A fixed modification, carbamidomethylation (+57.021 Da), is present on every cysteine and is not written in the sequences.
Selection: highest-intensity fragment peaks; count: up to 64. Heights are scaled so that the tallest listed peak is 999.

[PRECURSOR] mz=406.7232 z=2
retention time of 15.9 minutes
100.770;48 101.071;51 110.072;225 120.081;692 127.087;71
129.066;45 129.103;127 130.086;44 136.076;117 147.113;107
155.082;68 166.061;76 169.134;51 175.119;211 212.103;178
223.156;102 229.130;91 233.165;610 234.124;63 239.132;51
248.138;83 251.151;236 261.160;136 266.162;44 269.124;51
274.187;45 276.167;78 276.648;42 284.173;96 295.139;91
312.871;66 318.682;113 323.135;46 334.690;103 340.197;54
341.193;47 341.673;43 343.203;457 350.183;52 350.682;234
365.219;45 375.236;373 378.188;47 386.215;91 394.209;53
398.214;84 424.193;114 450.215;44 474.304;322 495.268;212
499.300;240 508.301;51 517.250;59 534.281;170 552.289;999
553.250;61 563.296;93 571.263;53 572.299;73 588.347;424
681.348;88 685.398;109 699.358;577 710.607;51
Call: IFGPGGHK
How sure: secure, 99%
Modifications: none; Theoretical neutral mass: 811.4341 Da; Mass error: -2.7 ppm; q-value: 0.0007; Species: Mycobacterium tuberculosis; Measured neutral mass: 811.432 Da; Residues whose order the peaks leave open: none
Fragment matches:
y6 552.289
immonium F 120.081
a2 233.165
y7 699.358
immonium H 110.072
y5 495.268
int GPG 212.103
b2 261.160
y1-H2O 129.103
y1 147.113
y2 284.173
y4 398.214
y5++ 248.138
int GP-CO 127.087
int GP 155.082
y7++ 350.183
int GPGG 269.124
y3 341.193
y2-H2O 266.162
y1-NH3 130.086
y7-NH3++ 341.673
y6++ 276.648
Likely co-fragmented peptide: AGPNVVTR, charge 2, m/z 407.23; its peaks: b2 129.066, y1 175.119, y2 276.167, y3 375.236, y4 474.304, y5 588.347, y6 685.398

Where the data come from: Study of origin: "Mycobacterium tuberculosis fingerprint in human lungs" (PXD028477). Species listed for the study: Homo sapiens and Mycobacterium tuberculosis H37Rv. Sample conditions: material: exhaled breath condensate; extract: total protein, trypsin digest. The digesting enzyme was trypsin. MS instrument: Q Exactive HF-X.